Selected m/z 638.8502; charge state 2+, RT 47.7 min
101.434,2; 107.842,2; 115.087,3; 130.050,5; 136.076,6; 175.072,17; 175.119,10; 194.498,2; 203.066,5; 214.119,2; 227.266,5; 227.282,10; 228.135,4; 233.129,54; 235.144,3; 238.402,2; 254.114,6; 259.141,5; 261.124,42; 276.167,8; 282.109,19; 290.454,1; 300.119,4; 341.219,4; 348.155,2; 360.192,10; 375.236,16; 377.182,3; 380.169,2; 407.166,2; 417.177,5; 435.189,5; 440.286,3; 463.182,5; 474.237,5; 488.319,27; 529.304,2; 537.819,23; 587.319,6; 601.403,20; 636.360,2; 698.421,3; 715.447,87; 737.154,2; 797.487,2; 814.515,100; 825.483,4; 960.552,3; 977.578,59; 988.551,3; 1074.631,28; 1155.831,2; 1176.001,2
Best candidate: DSPYVNLIVTR [high]
Modifications: none | Formula: C57H93N15O18 | Bonds covered: 9 of 10 | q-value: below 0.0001 | Neutral mass: 1275.686 Da | Order not shown by the fragments: D1-S2
Peaks accounted for:
101.434,2 [?]; 107.842,2 [?]; 115.087,3 [?]; 130.050,5 [?]; 136.076,6 [imm(Y)]; 175.072,17 [a2]; 175.119,10 [y1]; 194.498,2 [?]; 203.066,5 [b2]; 214.119,2 [internal-VN]; 227.266,5 [?]; 227.282,10 [?]; 228.135,4 [internal-NL]; 233.129,54 [internal-PY-CO]; 235.144,3 [?]; 238.402,2 [?]; 254.114,6 [?]; 259.141,5 [y2-NH3]; 261.124,42 [internal-PY]; 276.167,8 [y2]; 282.109,19 [b3-H2O]; 290.454,1 [?]; 300.119,4 [b3]; 341.219,4 [internal-NLI]; 348.155,2 [internal-SPY]; 360.192,10 [internal-PYV]; 375.236,16 [y3]; 377.182,3 [internal-YVN]; 380.169,2 [?]; 407.166,2 [?]; 417.177,5 [?]; 435.189,5 [a4]; 440.286,3 [internal-VNLI]; 463.182,5 [b4]; 474.237,5 [internal-PYVN]; 488.319,27 [y4]; 529.304,2 [y9-NH3(2+)]; 537.819,23 [y9(2+)]; 587.319,6 [internal-PYVNL]; 601.403,20 [y5]; 636.360,2 [?]; 698.421,3 [y6-NH3]; 715.447,87 [y6]; 737.154,2 [?]; 797.487,2 [y7-NH3]; 814.515,100 [y7]; 825.483,4 [?]; 960.552,3 [y8-NH3]; 977.578,59 [y8]; 988.551,3 [?]; 1074.631,28 [y9]; 1155.831,2 [?]; 1176.001,2 [?]

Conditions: Cleavage enzyme: trypsin. MS/MS fragmentation: HCD.